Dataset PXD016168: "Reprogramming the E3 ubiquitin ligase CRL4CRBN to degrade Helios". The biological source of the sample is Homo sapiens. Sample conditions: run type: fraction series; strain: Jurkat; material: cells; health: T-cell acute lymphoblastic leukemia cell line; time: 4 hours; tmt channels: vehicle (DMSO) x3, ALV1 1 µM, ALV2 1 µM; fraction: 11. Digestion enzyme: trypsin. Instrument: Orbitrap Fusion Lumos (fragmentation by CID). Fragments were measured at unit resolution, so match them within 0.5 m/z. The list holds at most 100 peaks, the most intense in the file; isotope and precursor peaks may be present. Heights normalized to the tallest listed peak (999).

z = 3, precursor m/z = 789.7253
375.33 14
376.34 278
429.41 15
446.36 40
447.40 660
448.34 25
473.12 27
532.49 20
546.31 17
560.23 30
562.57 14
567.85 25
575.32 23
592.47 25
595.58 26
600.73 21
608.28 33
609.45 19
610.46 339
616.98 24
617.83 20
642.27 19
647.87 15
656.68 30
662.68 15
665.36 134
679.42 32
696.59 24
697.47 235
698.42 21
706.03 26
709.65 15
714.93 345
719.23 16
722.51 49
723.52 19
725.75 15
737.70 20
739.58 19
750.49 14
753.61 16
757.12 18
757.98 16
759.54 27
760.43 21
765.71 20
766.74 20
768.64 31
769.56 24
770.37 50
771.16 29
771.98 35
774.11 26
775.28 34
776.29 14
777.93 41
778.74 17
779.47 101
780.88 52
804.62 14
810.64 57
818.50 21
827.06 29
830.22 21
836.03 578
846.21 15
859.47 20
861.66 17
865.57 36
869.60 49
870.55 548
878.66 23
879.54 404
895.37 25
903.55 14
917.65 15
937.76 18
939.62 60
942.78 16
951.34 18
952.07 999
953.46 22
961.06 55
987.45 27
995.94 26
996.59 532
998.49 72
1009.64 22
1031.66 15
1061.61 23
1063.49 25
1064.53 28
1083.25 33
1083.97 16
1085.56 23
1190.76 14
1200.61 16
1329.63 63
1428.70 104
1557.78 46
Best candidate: [TMT6plex]-C[Carbamidomethyl]FANFESDEVELSYAK[TMT6plex]
P(correct): 99%
Could also be: -
Formula: C100[13C]8H161N21[15N]2O34S | Cleavages seen: 12 of 15 | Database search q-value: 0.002 | Protein match: Heterogeneous nuclear ribonucleoprotein U (HNRNPU, Q00839) | Protein positions: 408-423 | Observed mass: 2366.154 Da
Assignments: 952.07 b14-H2O++, 447.40 y2, 836.03 b12++, 870.55 b13-H2O++, 996.59 b15++, 879.54 b13++, 714.93 b10++, 610.46 y3, 376.34 y1, 697.47 y4, 665.36 b9++, 1428.70 b10, 779.47 b11++, 998.49 b6, 1329.63 b9, 939.62 y6, 810.64 y5, 961.06 b14++, 770.37 b11-H2O++, 869.60 b5, 722.51 b4, 1557.78 b11, 448.34 y2 isotope, 1085.56 b7, 698.42 y4 isotope, 723.52 b4 isotope, 1200.61 b8